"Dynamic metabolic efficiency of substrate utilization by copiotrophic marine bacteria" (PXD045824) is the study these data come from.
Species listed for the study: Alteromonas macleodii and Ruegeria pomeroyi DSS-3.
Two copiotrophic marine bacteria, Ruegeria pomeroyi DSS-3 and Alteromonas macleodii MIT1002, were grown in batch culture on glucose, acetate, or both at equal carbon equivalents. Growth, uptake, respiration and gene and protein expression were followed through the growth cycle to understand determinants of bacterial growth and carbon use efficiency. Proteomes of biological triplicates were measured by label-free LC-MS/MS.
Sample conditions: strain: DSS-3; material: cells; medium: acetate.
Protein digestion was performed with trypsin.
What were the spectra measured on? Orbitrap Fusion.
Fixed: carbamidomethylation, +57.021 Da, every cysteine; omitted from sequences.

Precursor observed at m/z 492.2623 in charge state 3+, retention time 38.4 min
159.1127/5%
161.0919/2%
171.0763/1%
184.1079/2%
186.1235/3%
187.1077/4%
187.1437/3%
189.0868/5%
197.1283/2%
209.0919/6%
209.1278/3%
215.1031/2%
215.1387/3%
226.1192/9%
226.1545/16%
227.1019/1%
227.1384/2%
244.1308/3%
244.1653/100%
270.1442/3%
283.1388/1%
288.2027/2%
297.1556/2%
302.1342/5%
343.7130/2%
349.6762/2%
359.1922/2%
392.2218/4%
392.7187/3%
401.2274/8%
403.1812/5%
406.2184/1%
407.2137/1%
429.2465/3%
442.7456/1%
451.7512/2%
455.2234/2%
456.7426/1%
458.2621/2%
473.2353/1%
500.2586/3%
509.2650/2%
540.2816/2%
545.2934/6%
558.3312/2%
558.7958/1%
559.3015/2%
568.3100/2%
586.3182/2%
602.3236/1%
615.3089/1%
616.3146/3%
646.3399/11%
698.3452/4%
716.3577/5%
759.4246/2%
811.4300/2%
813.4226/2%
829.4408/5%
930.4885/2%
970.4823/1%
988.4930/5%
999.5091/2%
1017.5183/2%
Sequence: DKGKEGTITSVDPK
Probability correct: 99%
Modifications: none
Calculated monoisotopic mass: 1473.7675 Da
Mass error: -1.6 ppm
Intensity explained: 81%
Bond coverage: 9 of 13
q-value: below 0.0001
Protein match: Large ribosomal subunit protein uL24 (rplX, Q5LW47)
Position in protein: 18-31
Species: Ruegeria pomeroyi
Ions assigned: 244.1653 is y2, 226.1545 is y2-H2O, 646.3399 is y6, 226.1192 is b2-H2O, 545.2934 is y5, 189.0868 is TS internal, 302.1342 is SVD internal, 716.3577 is b7, 159.1127 is SV-CO internal, 403.1812 is TSVD internal, 829.4408 is b8, 187.1077 is SV internal, 698.3452 is b7-H2O, 616.3146 is b12^2, 500.2586 is b10-H2O^2, 215.1387 is TI internal, 186.1235 is KG internal, 187.1437 is TI-CO internal, 244.1308 is b2, 429.2465 is b4, 161.0919 is TS-CO internal, 359.1922 is y3, 509.2650 is b10^2, 811.4300 is b8-H2O, 930.4885 is b9, 1017.5183 is b10, 349.6762 is b7-H2O^2, 999.5091 is b10-H2O, 227.1384 is y2-NH3, 215.1031 is VD internal, 759.4246 is y7, 197.1283 is TI-H2O internal, 540.2816 is b5-H2O, 458.2621 is y4, 559.3015 is b11^2 iso1, 456.7426 is b9-H2O^2, 171.0763 is TS-H2O internal, 227.1019 is b2-NH3, 406.2184 is b8-H2O^2, 283.1388 is b3-H2O, 615.3089 is b6, 558.7958 is b11^2
Likely interfering peptide: TAPNAQDIR (2+, m/z 493.26): 270.1442 is b3, 288.2027 is y2, 455.2234 is b5, 602.3236 is y5, 813.4226 is y7